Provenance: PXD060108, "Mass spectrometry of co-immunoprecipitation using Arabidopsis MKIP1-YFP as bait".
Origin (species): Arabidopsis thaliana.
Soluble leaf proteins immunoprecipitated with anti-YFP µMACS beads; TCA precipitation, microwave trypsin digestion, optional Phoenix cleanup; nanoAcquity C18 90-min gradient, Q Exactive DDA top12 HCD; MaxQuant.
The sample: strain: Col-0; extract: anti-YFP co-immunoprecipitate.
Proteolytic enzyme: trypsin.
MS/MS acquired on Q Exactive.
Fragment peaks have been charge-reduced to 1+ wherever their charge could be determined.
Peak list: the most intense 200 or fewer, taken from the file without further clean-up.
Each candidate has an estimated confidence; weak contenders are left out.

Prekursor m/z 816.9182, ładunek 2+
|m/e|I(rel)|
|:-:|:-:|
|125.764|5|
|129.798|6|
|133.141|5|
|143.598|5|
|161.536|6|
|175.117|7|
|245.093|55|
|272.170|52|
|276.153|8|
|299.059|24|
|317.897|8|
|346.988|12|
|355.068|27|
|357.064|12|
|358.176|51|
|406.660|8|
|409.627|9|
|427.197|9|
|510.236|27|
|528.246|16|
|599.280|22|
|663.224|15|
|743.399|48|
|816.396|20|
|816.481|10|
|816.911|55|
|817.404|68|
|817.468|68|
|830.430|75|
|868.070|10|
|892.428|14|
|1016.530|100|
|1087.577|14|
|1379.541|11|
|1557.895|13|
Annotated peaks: y1 +R at 175.117 | y2 +P at 272.170 | y7 at 743.399 | y8 +S at 830.430 | y10 +SV at 1016.530 | b2 +(ac)-AM at 245.093 | b3 +L at 358.176 | b4-H2O at 427.197 | b5-H2O at 528.246 | b6-H2O at 599.280 | parent++ at 816.911
Peptide call: (ac)-AMLSTASVSGSVDLPR [0.99]
Modified residues: acetylation on the N-terminus
Formula: C68H117N19O25S
Monoisotopic mass: 1631.8189 Da
Share of listed intensity explained: 55%
Observed mass: 1631.822 Da